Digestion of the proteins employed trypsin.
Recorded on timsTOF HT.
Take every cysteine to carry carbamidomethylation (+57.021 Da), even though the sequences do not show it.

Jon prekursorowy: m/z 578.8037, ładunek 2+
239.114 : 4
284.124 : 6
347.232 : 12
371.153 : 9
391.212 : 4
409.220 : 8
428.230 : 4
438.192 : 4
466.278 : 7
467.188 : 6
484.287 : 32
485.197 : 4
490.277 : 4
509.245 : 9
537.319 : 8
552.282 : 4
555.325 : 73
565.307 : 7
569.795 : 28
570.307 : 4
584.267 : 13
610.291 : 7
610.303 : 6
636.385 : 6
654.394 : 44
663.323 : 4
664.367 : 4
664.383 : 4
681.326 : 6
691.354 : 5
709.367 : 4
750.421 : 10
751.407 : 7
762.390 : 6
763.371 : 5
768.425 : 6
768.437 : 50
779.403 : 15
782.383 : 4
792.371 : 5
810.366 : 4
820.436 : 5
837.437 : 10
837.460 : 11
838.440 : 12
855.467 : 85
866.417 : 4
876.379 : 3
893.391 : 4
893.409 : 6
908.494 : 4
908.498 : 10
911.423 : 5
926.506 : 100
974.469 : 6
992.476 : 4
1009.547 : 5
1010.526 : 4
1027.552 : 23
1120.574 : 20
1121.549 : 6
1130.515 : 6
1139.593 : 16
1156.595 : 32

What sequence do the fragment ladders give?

Precursor record: m/z 578.8037 | charge 2+ | neutral mass 1155.593 Da.

y ladder (C-terminus first), start = water + proton (19.018):
y ion 347.232: +328.214 = a gap that this step does not resolve
y ion 484.287: +137.055 = H
y ion 555.325: +71.038 = A
y ion 654.394: +99.069 = V
y ion 768.437: +114.043 = N
y ion 855.467: +87.030 = S
y ion 926.506: +71.039 = A
y ion 1027.552: +101.046 = T
Gap between the last y ion and the whole peptide (MH+): 129.05 = E

From these steps alone: ETASNVAH[gap 328.214].

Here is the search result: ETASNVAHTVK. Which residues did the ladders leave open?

TVK weighs 328.211, for the gap of 328.214.
The peptide's calculated mass is 1155.588 Da.

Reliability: 0.99
Fragment annotation:
  926.506 y9
  855.467 y8
  555.325 y5
  768.437 y7
  654.394 y6
  484.287 y4
  1156.595 parent
  569.795 parent-H2O²⁺
  1027.552 y10
  584.267 b6-H2O
  838.440 y8-NH3
  347.232 y3
  837.460 y8-H2O
  750.421 y7-H2O
  371.153 b4-H2O
  537.319 y5-H2O
  409.220 VAHT internal
  751.407 y7-NH3
  466.278 y4-H2O
  893.409 b9-H2O
  636.385 y6-H2O
  284.124 b3-H2O
  1009.547 y10-H2O
  911.423 b9
  792.371 b8-H2O
  485.197 b5-H2O
  239.114 HT internal
  992.476 b10-H2O
  1010.526 y10-NH3
  908.494 y9-H2O